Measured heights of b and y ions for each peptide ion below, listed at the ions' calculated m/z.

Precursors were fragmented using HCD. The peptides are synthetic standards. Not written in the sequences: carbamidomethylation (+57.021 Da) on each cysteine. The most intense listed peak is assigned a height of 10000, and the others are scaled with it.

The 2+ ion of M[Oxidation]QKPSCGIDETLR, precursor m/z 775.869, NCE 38
• Masse 175.119, Int. 1086 y(1)
• Masse 276.101, Int. 1680 b(2)
• Masse 288.203, Int. 255 y(2)
• Masse 389.251, Int. 850 y(3)
• Masse 404.196, Int. 165 b(3)
• Masse 518.293, Int. 2023 y(4)
• Masse 574.274, Int. 482 y(10)++
• Masse 633.320, Int. 476 y(5)
• Masse 638.322, Int. 811 y(11)++
• Masse 746.404, Int. 222 y(6)
• Masse 803.426, Int. 792 y(7)
• Masse 963.456, Int. 776 y(8)
• Masse 1033.444, Int. 167 b(9)
• Masse 1050.488, Int. 1411 y(9)
• Masse 1147.541, Int. 10000 y(10)
• Masse 1275.636, Int. 897 y(11)

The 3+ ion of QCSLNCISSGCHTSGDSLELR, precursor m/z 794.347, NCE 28
• Masse 175.119, Int. 1178 y(1)
• Masse 288.203, Int. 1550 y(2)
• Masse 289.096, Int. 2634 b(2)
• Masse 376.129, Int. 856 b(3)
• Masse 417.246, Int. 542 y(3)
• Masse 557.778, Int. 1205 y(10)++
• Masse 617.362, Int. 1387 y(5)
• Masse 637.793, Int. 1008 y(11)++
• Masse 666.304, Int. 2035 y(12)++
• Masse 709.820, Int. 3003 y(13)++
• Masse 753.336, Int. 10000 y(14)++
• Masse 809.878, Int. 3962 y(15)++
• Masse 876.442, Int. 2527 y(8)
• Masse 889.893, Int. 4658 y(16)++
• Masse 946.915, Int. 6177 y(17)++
• Masse 977.490, Int. 2400 y(9)
• Masse 1003.457, Int. 1786 y(18)++
• Masse 1046.973, Int. 3850 y(19)++
• Masse 1114.549, Int. 833 y(10)

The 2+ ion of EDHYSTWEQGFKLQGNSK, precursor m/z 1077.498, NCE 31
• Masse 382.136, Int. 10000 b(3)
• Masse 405.209, Int. 4758 y(4)
• Masse 533.268, Int. 1078 y(5)
• Masse 545.199, Int. 3638 b(4)
• Masse 632.231, Int. 3149 b(5)
• Masse 646.352, Int. 2632 y(6)
• Masse 733.279, Int. 1112 b(6)
• Masse 774.447, Int. 1486 y(7)
• Masse 955.463, Int. 7041 y(16)++
• Masse 978.537, Int. 1609 y(9)
• Masse 1004.445, Int. 927 b(17)++
• Masse 1012.977, Int. 883 y(17)++
• Masse 1048.401, Int. 1036 b(8)
• Masse 1106.595, Int. 1213 y(10)
• Masse 1235.638, Int. 1020 y(11)
• Masse 1421.717, Int. 1265 y(12)
• Masse 1609.797, Int. 1199 y(14)

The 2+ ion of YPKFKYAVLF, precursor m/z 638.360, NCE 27
• Masse 166.086, Int. 2766 y(1)
• Masse 261.123, Int. 1593 b(2)
• Masse 279.170, Int. 5361 y(2)
• Masse 378.239, Int. 91 y(3)
• Masse 389.218, Int. 778 b(3)
• Masse 414.226, Int. 100 b(6)++
• Masse 449.745, Int. 561 b(7)++
• Masse 499.279, Int. 4451 b(8)++
• Masse 508.302, Int. 2532 y(8)++
• Masse 536.287, Int. 679 b(4)
• Masse 555.821, Int. 10000 b(9)++
• Masse 556.829, Int. 5312 y(9)++
• Masse 612.339, Int. 160 y(5)
• Masse 740.434, Int. 572 y(6)
• Masse 827.445, Int. 478 b(6)
• Masse 887.503, Int. 1437 y(7)
• Masse 898.482, Int. 1621 b(7)
• Masse 997.551, Int. 6021 b(8)
• Masse 1015.598, Int. 2064 y(8)
• Masse 1110.635, Int. 1354 b(9)
• Masse 1112.650, Int. 548 y(9)

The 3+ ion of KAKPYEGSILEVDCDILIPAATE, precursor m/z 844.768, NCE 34
• Masse 148.060, Int. 9131 y(1)
• Masse 200.139, Int. 1241 b(2)
• Masse 249.108, Int. 9878 y(2)
• Masse 320.145, Int. 995 y(3)
• Masse 328.234, Int. 2125 b(3)
• Masse 488.235, Int. 8291 y(5)
• Masse 601.319, Int. 774 y(6)
• Masse 608.832, Int. 1248 b(11)++
• Masse 658.366, Int. 1318 b(12)++
• Masse 715.880, Int. 1653 b(13)++
• Masse 717.393, Int. 1605 b(6)
• Masse 853.409, Int. 10000 b(15)++
• Masse 861.446, Int. 1410 b(8)
• Masse 909.951, Int. 4451 b(16)++
• Masse 966.493, Int. 3579 b(17)++
• Masse 974.531, Int. 2161 b(9)
• Masse 1023.035, Int. 1072 b(18)++
• Masse 1087.615, Int. 3022 b(10)
• Masse 1216.657, Int. 2637 b(11)

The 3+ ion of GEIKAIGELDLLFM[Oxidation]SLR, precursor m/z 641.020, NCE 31
• Masse 175.119, Int. 871 y(1)
• Masse 187.071, Int. 449 b(2)
• Masse 288.203, Int. 349 y(2)
• Masse 300.155, Int. 406 b(3)
• Masse 335.173, Int. 1746 y(5)++
• Masse 375.235, Int. 1765 y(3)
• Masse 391.715, Int. 957 y(6)++
• Masse 399.721, Int. 567 b(8)++
• Masse 448.257, Int. 259 y(7)++
• Masse 499.287, Int. 1141 b(5)
• Masse 513.777, Int. 3438 b(10)++
• Masse 522.270, Int. 3135 y(4)
• Masse 570.319, Int. 511 b(11)++
• Masse 612.372, Int. 1676 b(6)
• Masse 669.339, Int. 10000 y(5)
• Masse 782.423, Int. 4709 y(6)
• Masse 798.436, Int. 2979 b(8)
• Masse 895.507, Int. 1097 y(7)
• Masse 911.520, Int. 869 b(9)
• Masse 1010.534, Int. 1625 y(8)
• Masse 1026.547, Int. 5991 b(10)
• Masse 1139.631, Int. 2544 b(11)
• Masse 1252.715, Int. 599 b(12)

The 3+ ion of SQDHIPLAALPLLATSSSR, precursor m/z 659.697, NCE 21
• Masse 175.119, Int. 75 y(1)
• Masse 262.151, Int. 266 y(2)
• Masse 349.183, Int. 694 y(3)
• Masse 361.196, Int. 59 y(7)++
• Masse 396.206, Int. 38 b(7)++
• Masse 431.725, Int. 433 b(8)++
• Masse 436.215, Int. 1120 y(4)
• Masse 466.264, Int. 10000 y(9)++
• Masse 467.243, Int. 4531 b(9)++
• Masse 468.184, Int. 33 b(4)
• Masse 522.806, Int. 645 y(10)++
• Masse 523.785, Int. 3206 b(10)++
• Masse 537.263, Int. 2064 y(5)
• Masse 558.325, Int. 105 y(11)++
• Masse 572.311, Int. 1837 b(11)++
• Masse 581.268, Int. 582 b(5)
• Masse 593.843, Int. 53 y(12)++
• Masse 608.300, Int. 3516 y(6)
• Masse 628.854, Int. 2189 b(12)++
• Masse 678.321, Int. 26 b(6)
• Masse 685.396, Int. 1649 b(13)++
• Masse 720.914, Int. 1075 b(14)++
• Masse 721.384, Int. 2311 y(7)
• Masse 771.438, Int. 420 b(15)++
• Masse 791.405, Int. 159 b(7)
• Masse 814.954, Int. 51 b(16)++
• Masse 834.468, Int. 540 y(8)
• Masse 858.470, Int. 55 b(17)++
• Masse 862.442, Int. 414 b(8)
• Masse 931.521, Int. 6660 y(9)
• Masse 933.479, Int. 3750 b(9)
• Masse 1044.605, Int. 105 y(10)
• Masse 1046.563, Int. 4011 b(10)
• Masse 1115.642, Int. 85 y(11)
• Masse 1256.700, Int. 168 b(12)

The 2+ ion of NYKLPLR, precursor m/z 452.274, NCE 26
• Masse 175.119, Int. 1203 y(1)
• Masse 249.674, Int. 37 y(4)++
• Masse 278.114, Int. 1896 b(2)
• Masse 288.203, Int. 113 y(2)
• Masse 308.676, Int. 22 b(5)++
• Masse 313.721, Int. 2185 y(5)++
• Masse 385.256, Int. 6841 y(3)
• Masse 395.253, Int. 3188 y(6)++
• Masse 406.208, Int. 472 b(3)
• Masse 498.340, Int. 9116 y(4)
• Masse 519.293, Int. 1420 b(4)
• Masse 616.345, Int. 75 b(5)
• Masse 626.435, Int. 10000 y(5)
• Masse 729.429, Int. 174 b(6)
• Masse 789.498, Int. 741 y(6)

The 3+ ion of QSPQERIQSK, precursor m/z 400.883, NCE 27
• Masse 147.113, Int. 443 y(1)
• Masse 216.098, Int. 362 b(2)
• Masse 234.145, Int. 714 y(2)
• Masse 313.151, Int. 131 b(3)
• Masse 316.198, Int. 443 y(5)++
• Masse 362.203, Int. 198 y(3)
• Masse 380.719, Int. 1406 y(6)++
• Masse 420.222, Int. 253 b(7)++
• Masse 444.749, Int. 1951 y(7)++
• Masse 493.275, Int. 10000 y(8)++
• Masse 527.767, Int. 837 b(9)++
• Masse 536.791, Int. 1396 y(9)++
• Masse 631.389, Int. 167 y(5)
• Masse 760.431, Int. 432 y(6)
• Masse 839.437, Int. 243 b(7)
• Masse 888.490, Int. 267 y(7)

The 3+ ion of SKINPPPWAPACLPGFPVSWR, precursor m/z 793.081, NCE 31
• Masse 175.119, Int. 284 y(1)
• Masse 216.134, Int. 271 b(2)
• Masse 274.153, Int. 240 y(4)++
• Masse 319.187, Int. 166 b(6)++
• Masse 322.679, Int. 536 y(5)++
• Masse 329.218, Int. 88 b(3)
• Masse 361.198, Int. 191 y(2)
• Masse 367.713, Int. 152 b(7)++
• Masse 396.214, Int. 193 y(6)++
• Masse 443.261, Int. 634 b(4)
• Masse 448.230, Int. 410 y(3)
• Masse 460.753, Int. 88 b(8)++
• Masse 473.251, Int. 3301 y(8)++
• Masse 496.272, Int. 572 b(9)++
• Masse 529.793, Int. 305 y(9)++
• Masse 540.314, Int. 290 b(5)
• Masse 544.798, Int. 209 b(10)++
• Masse 547.299, Int. 233 y(4)
• Masse 580.317, Int. 193 b(11)++
• Masse 637.367, Int. 195 b(6)
• Masse 644.352, Int. 3237 y(5)
• Masse 660.332, Int. 799 b(12)++
• Masse 693.853, Int. 721 y(12)++
• Masse 716.874, Int. 574 b(13)++
• Masse 729.372, Int. 244 y(13)++
• Masse 765.400, Int. 99 b(14)++
• Masse 791.420, Int. 532 y(6)
• Masse 848.441, Int. 1162 y(7)
• Masse 867.445, Int. 107 b(16)++
• Masse 919.464, Int. 315 y(16)++
• Masse 920.499, Int. 714 b(8)
• Masse 945.494, Int. 10000 y(8)
• Masse 967.990, Int. 204 y(17)++
• Masse 991.536, Int. 2749 b(9)
• Masse 1058.578, Int. 753 y(9)
• Masse 1081.554, Int. 110 y(19)++
• Masse 1088.589, Int. 475 b(10)
• Masse 1159.626, Int. 381 b(11)
• Masse 1218.609, Int. 526 y(10)
• Masse 1289.646, Int. 208 y(11)
• Masse 1319.656, Int. 501 b(12)
• Masse 1386.699, Int. 524 y(12)
• Masse 1432.741, Int. 621 b(13)

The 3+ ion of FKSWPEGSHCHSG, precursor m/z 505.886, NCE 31
• Masse 163.071, Int. 950 y(2)
• Masse 276.171, Int. 1488 b(2)
• Masse 299.114, Int. 357 y(5)++
• Masse 300.130, Int. 509 y(3)
• Masse 323.671, Int. 78 b(5)++
• Masse 342.630, Int. 159 y(6)++
• Masse 363.203, Int. 477 b(3)
• Masse 371.140, Int. 594 y(7)++
• Masse 388.192, Int. 66 b(6)++
• Masse 435.662, Int. 170 y(8)++
• Masse 460.161, Int. 831 y(4)
• Masse 484.188, Int. 10000 y(9)++
• Masse 549.282, Int. 346 b(4)
• Masse 577.228, Int. 942 y(10)++
• Masse 597.220, Int. 564 y(5)
• Masse 620.744, Int. 1196 y(11)++
• Masse 677.293, Int. 189 b(11)++
• Masse 684.252, Int. 229 y(6)
• Masse 684.791, Int. 695 y(12)++
• Masse 741.273, Int. 1738 y(7)
• Masse 775.377, Int. 50 b(6)
• Masse 870.316, Int. 776 y(8)
• Masse 967.369, Int. 5049 y(9)

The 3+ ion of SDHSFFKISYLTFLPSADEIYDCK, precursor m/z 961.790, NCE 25
• Masse 307.143, Int. 267 y(2)
• Masse 340.125, Int. 166 b(3)
• Masse 422.170, Int. 208 y(3)
• Masse 585.234, Int. 308 y(4)
• Masse 599.258, Int. 3123 y(10)++
• Masse 655.800, Int. 653 y(11)++
• Masse 663.330, Int. 765 b(11)++
• Masse 713.854, Int. 1198 b(12)++
• Masse 721.294, Int. 584 b(6)
• Masse 787.388, Int. 2120 b(13)++
• Masse 843.930, Int. 3044 b(14)++
• Masse 1100.456, Int. 243 y(9)
• Masse 1197.509, Int. 10000 y(10)
• Masse 1310.593, Int. 951 y(11)
• Masse 1325.652, Int. 302 b(11)
• Masse 1457.662, Int. 296 y(12)
• Masse 1573.769, Int. 297 b(13)

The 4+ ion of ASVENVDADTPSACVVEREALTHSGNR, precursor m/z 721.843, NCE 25
• Masse 159.076, Int. 1127 b(2)
• Masse 258.145, Int. 588 b(3)
• Masse 285.641, Int. 274 y(5)++
• Masse 336.165, Int. 293 y(6)++
• Masse 387.187, Int. 1654 b(4)
• Masse 428.225, Int. 172 y(8)++
• Masse 433.215, Int. 374 y(4)
• Masse 501.230, Int. 1267 b(5)
• Masse 570.274, Int. 414 y(5)
• Masse 595.960, Int. 228 y(16)+++
• Masse 600.299, Int. 1919 b(6)
• Masse 628.311, Int. 5088 y(17)+++
• Masse 661.994, Int. 2532 y(18)+++
• Masse 671.322, Int. 914 y(6)
• Masse 684.853, Int. 288 y(12)++
• Masse 700.336, Int. 2695 y(19)+++
• Masse 715.326, Int. 363 b(7)
• Masse 724.015, Int. 2817 y(20)+++
• Masse 734.387, Int. 283 y(13)++
• Masse 762.357, Int. 10000 y(21)+++
• Masse 784.406, Int. 406 y(7)
• Masse 795.380, Int. 2551 y(22)+++
• Masse 814.402, Int. 1130 y(14)++
• Masse 833.394, Int. 2119 y(23)+++
• Masse 849.921, Int. 478 y(15)++
• Masse 876.409, Int. 2581 y(24)+++
• Masse 893.437, Int. 1061 y(16)++
• Masse 941.963, Int. 8955 y(17)++
• Masse 992.487, Int. 1901 y(18)++
• Masse 1050.000, Int. 1797 y(19)++
• Masse 1050.979, Int. 1316 b(20)++
• Masse 1085.519, Int. 710 y(20)++
• Masse 1143.032, Int. 1527 y(21)++